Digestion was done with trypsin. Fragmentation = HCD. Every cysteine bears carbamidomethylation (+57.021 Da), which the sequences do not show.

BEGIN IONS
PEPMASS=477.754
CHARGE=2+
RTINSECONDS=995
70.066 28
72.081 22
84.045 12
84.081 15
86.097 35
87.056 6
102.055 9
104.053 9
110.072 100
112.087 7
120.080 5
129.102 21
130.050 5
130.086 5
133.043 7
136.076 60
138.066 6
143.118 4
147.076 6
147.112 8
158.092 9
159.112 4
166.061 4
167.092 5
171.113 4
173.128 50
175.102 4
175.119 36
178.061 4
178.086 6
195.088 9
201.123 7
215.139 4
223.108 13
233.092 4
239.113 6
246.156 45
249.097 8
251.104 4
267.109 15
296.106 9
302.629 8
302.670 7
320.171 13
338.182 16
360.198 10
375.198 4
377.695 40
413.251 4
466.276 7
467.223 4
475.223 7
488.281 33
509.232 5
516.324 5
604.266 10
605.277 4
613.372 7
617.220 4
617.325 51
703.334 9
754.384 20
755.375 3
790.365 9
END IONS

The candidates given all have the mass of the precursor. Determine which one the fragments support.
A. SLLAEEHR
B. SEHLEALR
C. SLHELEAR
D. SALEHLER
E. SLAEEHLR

C, peptide SLHELEAR. Compare the matched b and y ions: 4 for A, 3 for B, 10 for C, 1 for D and 4 for E.

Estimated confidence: almost certain, 99%
Peak identities:
| m/z | ion |
|---|---|
| 84.045 | immonium E-H2O |
| 86.097 | immonium L/I |
| 102.055 | immonium E |
| 110.072 | immonium H |
| 112.087 | immonium R-NH3 |
| 158.092 | y1-NH3 |
| 173.128 | a2 |
| 175.119 | y1 |
| 201.123 | b2 |
| 239.113 | internal-HE-CO |
| 246.156 | y2 |
| 249.097 | internal-HE-H2O |
| 267.109 | internal-HE |
| 320.171 | b3-H2O |
| 338.182 | b3 |
| 375.198 | y3 |
| 377.695 | y6 2+ |
| 467.223 | b4 |
| 488.281 | y4 |
| 509.232 | internal-HELE |
| 617.325 | y5 |
| 754.384 | y6 |